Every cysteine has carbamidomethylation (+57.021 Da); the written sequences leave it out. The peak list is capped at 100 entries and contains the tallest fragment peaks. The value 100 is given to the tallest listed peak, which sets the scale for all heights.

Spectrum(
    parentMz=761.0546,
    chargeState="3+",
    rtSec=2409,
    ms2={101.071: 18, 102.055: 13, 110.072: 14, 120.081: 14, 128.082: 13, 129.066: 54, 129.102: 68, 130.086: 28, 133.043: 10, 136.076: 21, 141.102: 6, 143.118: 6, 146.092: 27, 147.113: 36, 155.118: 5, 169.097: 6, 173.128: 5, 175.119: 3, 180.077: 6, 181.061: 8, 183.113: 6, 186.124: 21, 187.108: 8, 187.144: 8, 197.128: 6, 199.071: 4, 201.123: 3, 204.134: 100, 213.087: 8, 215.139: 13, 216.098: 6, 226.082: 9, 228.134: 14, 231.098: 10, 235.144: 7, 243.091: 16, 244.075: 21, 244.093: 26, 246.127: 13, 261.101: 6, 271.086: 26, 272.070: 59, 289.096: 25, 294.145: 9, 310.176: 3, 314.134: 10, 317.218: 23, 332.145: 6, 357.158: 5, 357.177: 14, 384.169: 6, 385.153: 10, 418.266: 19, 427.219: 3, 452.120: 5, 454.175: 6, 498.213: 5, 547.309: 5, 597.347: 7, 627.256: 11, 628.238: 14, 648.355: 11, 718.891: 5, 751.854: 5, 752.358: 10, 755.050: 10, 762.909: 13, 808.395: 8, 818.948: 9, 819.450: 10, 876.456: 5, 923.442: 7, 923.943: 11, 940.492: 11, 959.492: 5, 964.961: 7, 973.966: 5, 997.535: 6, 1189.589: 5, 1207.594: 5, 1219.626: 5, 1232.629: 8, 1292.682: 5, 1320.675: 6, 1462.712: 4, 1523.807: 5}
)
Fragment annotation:
ion	m/z
y1 +K	147.11
y2 +G	204.13
y3 +L	317.22
y4 +T	418.27
y5 +E	547.31
y6 +T	648.36
y10^2	597.35
y13^2 +AGD	718.89
y14 +S	1523.81
y15^2 +I	818.95
y17^2 +NE	940.49
b2 +QC	289.10
y1-H2O	129.10
y1-NH3	130.09
y2-H2O	186.12
y2-NH3	187.11
y4-NH3^2	201.12
b2-H2O	271.09
b2-NH3	272.07
b3-H2O	384.17
b3-NH3	385.15
b4-H2O	498.21
b5-H2O	627.26
b5-NH3	628.24
b13-H2O^2	751.85
b14-H2O^2	808.40
b16-H2O^2	923.44
b16-NH3^2	923.94
b17-H2O^2	973.97
a1	101.07
a2	261.10
precursor-H2O^3	755.05
AG internal	129.07
IT-CO internal	187.14
IT-H2O internal	197.13
TE-H2O internal	213.09
IT internal	215.14
SAG internal	216.10
NE-H2O internal	226.08
IN internal	228.13
TE internal	231.10
NE internal	244.09
TET-H2O internal	314.13
TET internal	332.15
INE internal	357.18
imm E	102.06
imm C(cam)	133.04
imm Y	136.08
y15^2 iso1	819.45
Match: QCINEISAGDRYIITETLGK (confident, 99%)
Mods: only the fixed ones; Molecular formula: C97H161N27O34S; Monoisotopic mass: 2280.1420 Da; Precursor error: -0.0 ppm; Bond coverage: 12 of 19; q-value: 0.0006; Protein: Secretoglobin family 1A member 1 (LOC102150542, A0A3Q2HLK8); Species: Equus caballus; Order not fixed by the main ion series: Q1-C2, N4-E5, A8-D10, R11-I14

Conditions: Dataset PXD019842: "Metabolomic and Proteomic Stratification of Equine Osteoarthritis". Derived from Equus caballus. The sample: material: synovial fluid; extract: native (no depletion). Digestion enzyme: trypsin. Measured on Q Exactive.